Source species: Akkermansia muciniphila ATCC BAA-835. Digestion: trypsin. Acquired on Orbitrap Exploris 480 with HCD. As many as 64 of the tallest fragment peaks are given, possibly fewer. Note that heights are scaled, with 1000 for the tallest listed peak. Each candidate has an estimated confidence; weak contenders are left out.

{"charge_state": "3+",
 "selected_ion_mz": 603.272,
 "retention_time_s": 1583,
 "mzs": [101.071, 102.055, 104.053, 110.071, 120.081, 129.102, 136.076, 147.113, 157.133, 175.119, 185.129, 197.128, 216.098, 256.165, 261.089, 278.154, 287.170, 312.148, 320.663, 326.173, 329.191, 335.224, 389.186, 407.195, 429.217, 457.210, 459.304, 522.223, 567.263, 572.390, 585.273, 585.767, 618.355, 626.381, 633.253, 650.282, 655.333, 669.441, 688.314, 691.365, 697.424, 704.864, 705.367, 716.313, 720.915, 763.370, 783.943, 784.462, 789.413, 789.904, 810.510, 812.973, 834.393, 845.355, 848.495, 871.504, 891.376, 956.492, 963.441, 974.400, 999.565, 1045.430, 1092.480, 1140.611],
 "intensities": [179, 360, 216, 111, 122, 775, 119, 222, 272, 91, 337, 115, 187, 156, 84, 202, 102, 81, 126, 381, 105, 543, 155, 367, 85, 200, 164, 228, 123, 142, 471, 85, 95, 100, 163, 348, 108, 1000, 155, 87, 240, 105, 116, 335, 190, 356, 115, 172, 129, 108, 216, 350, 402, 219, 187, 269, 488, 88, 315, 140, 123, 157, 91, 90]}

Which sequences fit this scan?
ERQGNMEEALQDMEK, 98%

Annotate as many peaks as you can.
129.102 -> y1-H2O | 585.273 -> b5 | 834.393 -> y7 | 407.195 -> y3 | 102.055 -> a1 | 763.370 -> y6 | 650.282 -> y5 | 716.313 -> b6 | 963.441 -> y8 | 522.223 -> y4 | 147.113 -> y1 | 845.355 -> b7 | 104.053 -> immonium M | 101.071 -> immonium Q | 633.253 -> y5-NH3 | 1045.430 -> b9 | 389.186 -> y3-H2O | 688.314 -> a6 | 974.400 -> b8 | 567.263 -> b5-H2O | 1092.480 -> y9

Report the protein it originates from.
Redoxin domain protein (Amuc_0260, B2UMF4), residues 335 to 349.

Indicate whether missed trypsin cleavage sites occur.
Missed cleavage count: 1; located after R2.

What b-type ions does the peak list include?
b5, b6, b7, b8 and b9.

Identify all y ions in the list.
y1, y3, y4, y5, y6, y7, y8 and y9.